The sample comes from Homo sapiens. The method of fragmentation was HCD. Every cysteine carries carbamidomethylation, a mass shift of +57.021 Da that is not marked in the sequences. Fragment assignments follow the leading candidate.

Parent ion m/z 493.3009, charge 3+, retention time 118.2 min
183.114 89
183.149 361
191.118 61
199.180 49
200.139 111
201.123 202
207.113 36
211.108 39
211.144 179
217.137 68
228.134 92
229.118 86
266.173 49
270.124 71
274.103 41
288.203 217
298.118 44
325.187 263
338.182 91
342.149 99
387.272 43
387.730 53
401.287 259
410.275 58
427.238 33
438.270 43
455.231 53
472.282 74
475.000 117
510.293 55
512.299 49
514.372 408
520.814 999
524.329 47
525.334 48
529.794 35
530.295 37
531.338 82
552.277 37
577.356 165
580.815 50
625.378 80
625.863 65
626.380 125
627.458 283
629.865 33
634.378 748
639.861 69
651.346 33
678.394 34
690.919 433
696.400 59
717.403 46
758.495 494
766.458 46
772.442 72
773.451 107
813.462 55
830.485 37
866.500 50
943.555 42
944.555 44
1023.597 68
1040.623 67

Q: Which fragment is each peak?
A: 183.114 (internal-VT-H2O); 183.149 (a2); 200.139 (internal-LN-CO); 201.123 (internal-VT); 211.144 (b2); 228.134 (internal-LN); 266.173 (y4++); 325.187 (b3); 410.275 (a4); 438.270 (b4); 510.293 (internal-PLLAD); 512.299 (y9-NH3++); 520.814 (y9++); 531.338 (y4); 577.356 (y10++); 625.378 (y11-H2O++); 625.863 (y11-NH3++); 634.378 (y11++); 690.919 (y12++); 717.403 (y6); 813.462 (y7-NH3); 830.485 (y7); 1023.597 (y9-NH3); 1040.623 (y9)

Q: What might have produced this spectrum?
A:
1. PLNIPLLADVTRR | 99%

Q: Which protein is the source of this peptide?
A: Peroxiredoxin-2 (PRDX2, P32119), residues 98 to 110.

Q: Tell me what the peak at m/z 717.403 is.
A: Ion y6 is the peak at m/z 717.403: the last 6 residues (ADVTRR), charge 1+.

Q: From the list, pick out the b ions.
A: b2, b3 and b4.

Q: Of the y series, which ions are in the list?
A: y4, y6, y7, y9, y10, y11 and y12.